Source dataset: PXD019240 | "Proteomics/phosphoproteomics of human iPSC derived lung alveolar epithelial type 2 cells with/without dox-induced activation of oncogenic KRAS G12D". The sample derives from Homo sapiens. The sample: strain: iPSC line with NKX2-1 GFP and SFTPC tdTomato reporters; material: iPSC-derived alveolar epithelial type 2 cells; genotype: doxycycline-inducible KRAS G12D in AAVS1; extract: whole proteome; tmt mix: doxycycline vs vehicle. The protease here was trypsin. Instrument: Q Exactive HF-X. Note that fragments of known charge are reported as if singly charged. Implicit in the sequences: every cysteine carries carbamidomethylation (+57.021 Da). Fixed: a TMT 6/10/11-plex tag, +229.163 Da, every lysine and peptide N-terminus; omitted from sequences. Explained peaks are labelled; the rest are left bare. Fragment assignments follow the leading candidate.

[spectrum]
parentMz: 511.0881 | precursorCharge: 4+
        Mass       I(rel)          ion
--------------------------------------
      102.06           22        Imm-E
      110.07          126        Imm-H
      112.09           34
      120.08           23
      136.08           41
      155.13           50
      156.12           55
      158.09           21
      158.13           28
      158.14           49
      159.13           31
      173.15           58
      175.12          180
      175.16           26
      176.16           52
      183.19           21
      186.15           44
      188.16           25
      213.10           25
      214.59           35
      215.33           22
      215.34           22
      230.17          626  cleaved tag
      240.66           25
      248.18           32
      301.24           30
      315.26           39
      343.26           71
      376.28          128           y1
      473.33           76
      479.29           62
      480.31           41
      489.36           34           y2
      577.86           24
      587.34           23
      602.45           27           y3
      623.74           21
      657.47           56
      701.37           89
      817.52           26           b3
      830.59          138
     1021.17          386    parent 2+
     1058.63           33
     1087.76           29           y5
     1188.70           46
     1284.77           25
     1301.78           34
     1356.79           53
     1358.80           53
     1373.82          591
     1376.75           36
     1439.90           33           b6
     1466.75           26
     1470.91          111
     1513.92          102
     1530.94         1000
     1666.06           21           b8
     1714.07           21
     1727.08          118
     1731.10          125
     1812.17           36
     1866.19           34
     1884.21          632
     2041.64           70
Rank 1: TKEHKQLLK
Match probability: 0.90
Modified residues: only the fixed ones; Chemical formula: C82[13C]16H169N19[15N]4O22; Calculated monoisotopic mass: 2040.3231 Da; Error: +0.1 ppm; Bond coverage: 5 of 8; Protein match: DnaJ homolog subfamily C member 7 (DNAJC7, Q99615); Residues: 360-368; Organism: Homo sapiens; Precursor neutral mass: 2040.323 Da